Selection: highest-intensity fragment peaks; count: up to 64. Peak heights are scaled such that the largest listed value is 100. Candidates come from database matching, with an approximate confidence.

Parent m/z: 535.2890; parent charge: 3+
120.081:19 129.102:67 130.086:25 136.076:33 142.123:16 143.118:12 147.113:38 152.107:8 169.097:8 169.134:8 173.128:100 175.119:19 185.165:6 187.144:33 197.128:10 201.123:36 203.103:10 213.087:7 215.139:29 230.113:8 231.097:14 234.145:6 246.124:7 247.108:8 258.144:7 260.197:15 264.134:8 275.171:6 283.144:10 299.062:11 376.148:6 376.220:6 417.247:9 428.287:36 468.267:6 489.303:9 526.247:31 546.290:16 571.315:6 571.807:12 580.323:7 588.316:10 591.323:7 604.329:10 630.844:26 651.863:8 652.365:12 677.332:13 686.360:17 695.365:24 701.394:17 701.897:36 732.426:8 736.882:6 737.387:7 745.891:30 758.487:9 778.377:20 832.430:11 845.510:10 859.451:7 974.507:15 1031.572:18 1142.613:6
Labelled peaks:
y1 147.11
y2 275.17
y3 376.22
y4 489.30
y5 604.33
y6 732.43
y7 845.51
y9 1031.57
y10^2 580.32
y11^2 630.84
y12^2 695.37
y13^2 745.89
b2 215.14
y1-18 129.10
y1-17 130.09
y2-17 258.14
y10-17 1142.61
y10-18^2 571.32
y10-17^2 571.81
y12-18^2 686.36
y13-18^2 736.88
b2-18 197.13
a2 187.14
y13-18^2+i 737.39
Match: LTETQGELKDLTQK (confidence 0.99)
PTMs: none
Molecular formula: C68H118N18O26
Calculated mass: 1602.8465 Da
Share of listed intensity explained: 40%
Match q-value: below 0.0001
Measured neutral mass: 1602.845 Da
Order not fixed by the main ion series: G6-E7

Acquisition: Species listed for the study: Homo sapiens and Mus musculus. Proteins were subjected to digestion with trypsin. Source instrument: Q Exactive.